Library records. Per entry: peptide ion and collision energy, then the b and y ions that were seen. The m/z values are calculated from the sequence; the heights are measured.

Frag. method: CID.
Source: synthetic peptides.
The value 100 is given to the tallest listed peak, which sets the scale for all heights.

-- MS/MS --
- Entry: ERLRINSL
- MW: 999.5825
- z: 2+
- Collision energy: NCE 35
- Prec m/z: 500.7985
219.134,5 "y2"
278.172,4 "b4²⁺"
286.151,3 "b2"
334.714,2 "b5²⁺"
391.735,8 "b6²⁺"
435.251,35 "b7²⁺"
436.277,100 "y7²⁺"
555.336,1 "b4"
602.362,3 "y5"
715.446,11 "y6"

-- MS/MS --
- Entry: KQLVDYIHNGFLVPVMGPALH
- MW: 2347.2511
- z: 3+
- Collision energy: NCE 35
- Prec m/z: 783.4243
411.221,4 "y8²⁺"
437.251,2 "y4"
469.313,1 "b4"
494.272,5 "y5"
499.277,1 "b8²⁺"
556.298,3 "b9²⁺"
584.340,6 "b5"
625.313,5 "y6"
658.343,12 "b11²⁺"
714.885,39 "b12²⁺"
724.381,2 "y7"
744.893,4 "y14²⁺"
747.404,3 "b6"
764.420,100 "b13²⁺"
812.946,2 "b14²⁺"
821.434,71 "y8"
860.488,3 "b7"
862.480,4 "b15²⁺"
882.966,2 "y16²⁺"
920.502,11 "y9"
928.000,6 "b16²⁺"
940.480,3 "y17²⁺"
956.511,5 "b17²⁺"
990.014,4 "y18²⁺"
997.547,2 "b8"
1033.586,7 "y10"
1040.556,3 "b19²⁺"
1046.556,6 "y19²⁺"
1097.098,11 "b20²⁺"
1110.585,11 "y20²⁺"
1111.589,6 "b9"
1180.655,1 "y11"
1237.676,2 "y12"
1351.719,1 "y13"
1527.832,3 "b13"

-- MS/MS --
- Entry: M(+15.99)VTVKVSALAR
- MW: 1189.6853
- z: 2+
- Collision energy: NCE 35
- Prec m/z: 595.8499
175.119,5 "y1"
247.111,18 "b2"
308.692,9 "y6²⁺"
348.159,14 "b3"
372.740,9 "y7²⁺"
422.274,5 "y8²⁺"
430.277,18 "y4"
447.227,9 "b4"
472.798,100 "y9²⁺"
508.794,14 "b10²⁺"
517.309,45 "y5"
522.332,18 "y10²⁺"
575.322,9 "b5"
616.378,68 "y6"
674.391,14 "b6"
744.473,68 "y7"
843.541,32 "y8"
944.589,50 "y9"
945.544,64 "b9"
1016.581,9 "b10"
1043.657,5 "y10"

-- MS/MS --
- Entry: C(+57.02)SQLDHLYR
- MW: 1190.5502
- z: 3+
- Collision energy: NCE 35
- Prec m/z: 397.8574
175.119,7 "y1"
248.070,17 "b2"
294.666,53 "y4²⁺"
338.182,30 "y2"
352.180,53 "y5²⁺"
371.153,17 "b6²⁺"
376.129,10 "b3"
408.722,63 "y6²⁺"
427.695,7 "b7²⁺"
451.266,30 "y3"
472.751,67 "y7²⁺"
489.213,7 "b4"
516.267,100 "y8²⁺"
588.325,20 "y4"
604.240,10 "b5"
703.352,3 "y5"

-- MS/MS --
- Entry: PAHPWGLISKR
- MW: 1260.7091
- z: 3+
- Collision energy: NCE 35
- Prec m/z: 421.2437
169.097,6 "b2"
175.119,7 "y1"
195.627,2 "y3²⁺"
252.169,7 "y4²⁺"
295.148,8 "b5²⁺"
303.214,2 "y2"
306.156,18 "b3"
308.711,3 "y5²⁺"
323.658,6 "b6²⁺"
337.221,5 "y6²⁺"
380.200,8 "b7²⁺"
390.246,30 "y3"
403.209,9 "b4"
430.261,2 "y7²⁺"
436.742,2 "b8²⁺"
478.787,100 "y8²⁺"
480.259,12 "b9²⁺"
503.330,17 "y4"
544.306,6 "b10²⁺"
547.317,40 "y9²⁺"
582.835,14 "y10²⁺"
589.288,9 "b5"
616.414,3 "y5"
646.310,4 "b6"
673.436,13 "y6"
759.394,13 "b7"
859.515,3 "y7"
872.478,1 "b8"
956.568,2 "y8"

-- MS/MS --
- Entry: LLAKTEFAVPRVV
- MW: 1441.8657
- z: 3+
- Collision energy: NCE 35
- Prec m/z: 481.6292
227.175,7 "b2"
235.658,14 "y4²⁺"
285.192,5 "y5²⁺"
373.256,1 "y3"
394.245,2 "y7²⁺"
402.237,4 "b7²⁺"
426.307,3 "b4"
437.755,24 "b8²⁺"
470.309,100 "y4"
487.289,6 "b9²⁺"
569.377,9 "y5"
608.856,27 "y11²⁺"
640.414,4 "y6"
656.398,3 "b6"
663.401,2 "b12²⁺"
665.398,5 "y12²⁺"
803.466,4 "b7"
874.503,33 "b8"
973.572,4 "b9"

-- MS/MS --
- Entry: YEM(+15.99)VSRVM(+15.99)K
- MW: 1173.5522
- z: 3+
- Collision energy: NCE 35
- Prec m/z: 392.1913
147.113,7 "y1"
275.163,1 "y4²⁺"
293.113,27 "b2"
294.148,7 "y2"
318.679,7 "y5²⁺"
368.213,22 "y6²⁺"
440.149,4 "b3"
441.213,5 "b7²⁺"
441.730,100 "y7²⁺"
506.252,62 "y8²⁺"
514.731,6 "b8²⁺"
539.217,4 "b4"
636.350,2 "y5"

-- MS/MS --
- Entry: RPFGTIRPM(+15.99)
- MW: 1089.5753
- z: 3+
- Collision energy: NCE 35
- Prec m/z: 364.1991
166.053,6 "y1"
254.161,50 "b2"
263.106,33 "y2"
266.649,8 "y4²⁺"
280.153,14 "b5²⁺"
317.173,4 "y5²⁺"
336.695,100 "b6²⁺"
345.684,7 "y6²⁺"
401.230,7 "b3"
414.746,18 "b7²⁺"
419.207,66 "y3"
458.251,6 "b4"
463.272,9 "b8²⁺"
532.291,13 "y4"
559.299,4 "b5"
672.383,5 "b6"

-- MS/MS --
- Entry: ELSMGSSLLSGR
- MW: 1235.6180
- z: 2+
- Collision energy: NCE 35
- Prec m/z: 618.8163
175.119,2 "y1"
232.140,16 "y2"
243.134,9 "b2"
319.172,71 "y3"
330.166,9 "b3"
360.206,7 "y7²⁺"
432.257,87 "y4"
454.237,14 "y9²⁺"
461.206,8 "b4"
497.753,43 "y10²⁺"
518.228,12 "b5"
545.341,39 "y5"
554.295,7 "y11²⁺"
605.260,9 "b6"
632.373,37 "y6"
692.292,7 "b7"
719.405,35 "y7"
776.426,100 "y8"
805.376,12 "b8"
907.467,24 "y9"
918.460,17 "b9"
994.499,54 "y10"
1005.492,4 "b10"
1062.514,4 "b11"
1107.583,1 "y11"

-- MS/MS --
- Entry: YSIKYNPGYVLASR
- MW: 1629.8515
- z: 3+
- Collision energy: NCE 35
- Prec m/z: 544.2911
175.119,3 "y1"
223.640,4 "y4²⁺"
251.103,9 "b2"
262.151,10 "y2"
273.174,9 "y5²⁺"
328.176,2 "b5²⁺"
333.188,54 "y3"
354.706,7 "y6²⁺"
364.187,2 "b3"
385.198,3 "b6²⁺"
431.743,61 "y8²⁺"
433.724,4 "b7²⁺"
446.272,100 "y4"
462.235,7 "b8²⁺"
488.764,3 "y9²⁺"
492.282,2 "b4"
570.296,3 "y10²⁺"
593.301,30 "b10²⁺"
634.343,44 "y11²⁺"
649.843,13 "b11²⁺"
655.345,3 "b5"
685.361,4 "b12²⁺"
690.885,35 "y12²⁺"
708.404,10 "y6"
728.877,2 "b13²⁺"
734.401,10 "y13²⁺"
765.425,9 "y7"
769.388,44 "b6"
862.478,7 "y8"
923.462,4 "b8"
1086.526,7 "b9"
1185.594,4 "b10"

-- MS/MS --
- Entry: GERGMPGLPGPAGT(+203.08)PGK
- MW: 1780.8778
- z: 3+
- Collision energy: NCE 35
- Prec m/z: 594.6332
204.134,5 "y2"
400.194,7 "b4"
415.716,3 "y7²⁺"
448.226,2 "b9²⁺"
476.737,5 "b10²⁺"
492.753,35 "y9²⁺"
560.782,2 "b12²⁺"
626.333,1 "y12²⁺"
741.356,1 "b14²⁺"
789.883,100 "b15²⁺"
798.393,20 "b8"
830.425,3 "y7"
887.447,1 "y8"
952.467,1 "b10"
984.500,3 "y9"

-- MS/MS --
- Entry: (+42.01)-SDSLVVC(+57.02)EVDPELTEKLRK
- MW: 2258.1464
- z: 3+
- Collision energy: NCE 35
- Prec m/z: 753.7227
332.109,5 "b3"
445.193,21 "b4"
544.393,25 "y4"
557.335,21 "y9²⁺"
614.848,8 "y10²⁺"
643.330,11 "b6"
664.383,11 "y11²⁺"
673.436,3 "y5"
728.904,13 "y12²⁺"
808.919,71 "y13²⁺"
907.988,100 "y15²⁺"
932.403,3 "b8"
964.530,12 "y16²⁺"
1008.046,1 "y17²⁺"
1031.471,3 "b9"
1065.559,3 "y18²⁺"
1113.663,8 "y9"

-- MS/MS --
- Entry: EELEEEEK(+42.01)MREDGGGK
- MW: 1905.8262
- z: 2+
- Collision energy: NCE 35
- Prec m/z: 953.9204
318.177,56 "y4"
372.177,6 "b3"
433.204,14 "y5"
501.219,4 "b4"
510.251,1 "y9²⁺"
562.247,10 "y6"
574.772,2 "y10²⁺"
595.250,2 "b9²⁺"
630.262,11 "b5"
639.293,14 "y11²⁺"
673.301,1 "b10²⁺"
703.814,23 "y12²⁺"
718.348,35 "y7"
759.304,17 "b6"
768.336,28 "y13²⁺"
823.846,1 "b13²⁺"
824.878,100 "y14²⁺"
849.388,37 "y8"
852.357,2 "b14²⁺"
880.868,14 "b15²⁺"
888.347,7 "b7"
889.399,29 "y15²⁺"
1019.494,38 "y9"
1058.452,5 "b8"
1148.536,35 "y10"
1189.493,4 "b9"
1277.579,29 "y11"
1345.594,15 "b10"
1406.622,19 "y12"
1474.637,14 "b11"
1535.664,7 "y13"
1589.664,63 "b12"
1646.685,4 "b13"
1648.748,3 "y14"
1703.707,7 "b14"
1760.728,9 "b15"